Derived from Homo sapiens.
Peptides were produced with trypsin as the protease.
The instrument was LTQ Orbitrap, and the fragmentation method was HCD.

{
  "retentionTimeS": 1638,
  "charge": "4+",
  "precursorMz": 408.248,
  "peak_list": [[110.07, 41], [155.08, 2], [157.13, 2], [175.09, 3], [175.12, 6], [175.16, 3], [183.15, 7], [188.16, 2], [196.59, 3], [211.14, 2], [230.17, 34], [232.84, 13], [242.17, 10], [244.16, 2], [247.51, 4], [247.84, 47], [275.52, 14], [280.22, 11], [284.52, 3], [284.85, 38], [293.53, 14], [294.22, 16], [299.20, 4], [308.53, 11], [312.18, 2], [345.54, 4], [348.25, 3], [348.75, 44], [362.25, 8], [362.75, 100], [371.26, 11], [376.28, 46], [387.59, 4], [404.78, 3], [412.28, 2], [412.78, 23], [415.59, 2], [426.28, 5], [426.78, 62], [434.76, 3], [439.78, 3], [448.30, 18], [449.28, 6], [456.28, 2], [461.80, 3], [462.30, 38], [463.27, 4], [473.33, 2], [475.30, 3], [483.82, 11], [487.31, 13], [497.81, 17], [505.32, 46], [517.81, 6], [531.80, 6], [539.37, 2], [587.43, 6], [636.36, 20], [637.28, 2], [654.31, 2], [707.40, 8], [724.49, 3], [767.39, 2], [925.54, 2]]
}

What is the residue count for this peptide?
8 residues.

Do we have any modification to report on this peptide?
Yes. Modification(s): a TMT 6/10/11-plex tag on the N-terminus, a TMT 6/10/11-plex tag on K1 and a TMT 6/10/11-plex tag on K8.

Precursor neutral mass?
Evaluating 4 × (m/z − 1.00728) gives 1628.963 Da.

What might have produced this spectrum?
[TMT6plex]-K[TMT6plex]HQAAMEK[TMT6plex] (0.99)

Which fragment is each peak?
- 110.07: immonium H
- 230.17: cleaved tag
- 242.17: b2^3+
- 244.16: y2-H2O^2+
- 284.85: b3^3+
- 294.22: b1^2+
- 308.53: b4^3+
- 362.75: b2^2+
- 376.28: y1
- 426.78: b3^2+
- 462.30: b4^2+
- 487.31: y2-H2O
- 497.81: b5^2+
- 505.32: y2
- 587.43: b1
- 636.36: y3
- 707.40: y4
- 724.49: b2